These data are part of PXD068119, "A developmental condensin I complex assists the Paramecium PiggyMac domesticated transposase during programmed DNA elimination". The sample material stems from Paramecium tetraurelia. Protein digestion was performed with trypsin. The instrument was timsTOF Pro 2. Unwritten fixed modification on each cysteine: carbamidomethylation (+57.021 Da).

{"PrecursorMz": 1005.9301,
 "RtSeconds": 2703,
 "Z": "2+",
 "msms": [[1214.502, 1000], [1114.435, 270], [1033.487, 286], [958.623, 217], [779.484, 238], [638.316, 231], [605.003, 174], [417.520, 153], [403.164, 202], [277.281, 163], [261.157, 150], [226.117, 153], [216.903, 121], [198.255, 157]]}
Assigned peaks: 261.157 is y2 +NK, 638.316 is y5 +TEF, 1214.502 is y10, 403.164 is b3 +[Acetyl]-M[Oxidation]NV, 1114.435 is b10
Top candidate: [Acetyl]-M[Oxidation]NVGTHVSDDCVTEFNK, 0.90
Formula: C82H127N23O32S2 | Monoisotopic mass: 2009.8459 Da | Error: -0.1 ppm | Matched intensity: 53% | Backbone bonds with an ion: 5 of 16 | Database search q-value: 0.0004 | Precursor neutral mass: 2009.846 Da | Order not fixed by the main ion series: M1-V3, G4-V7, S8-D10, C11-V12, T13-F15, N16-K17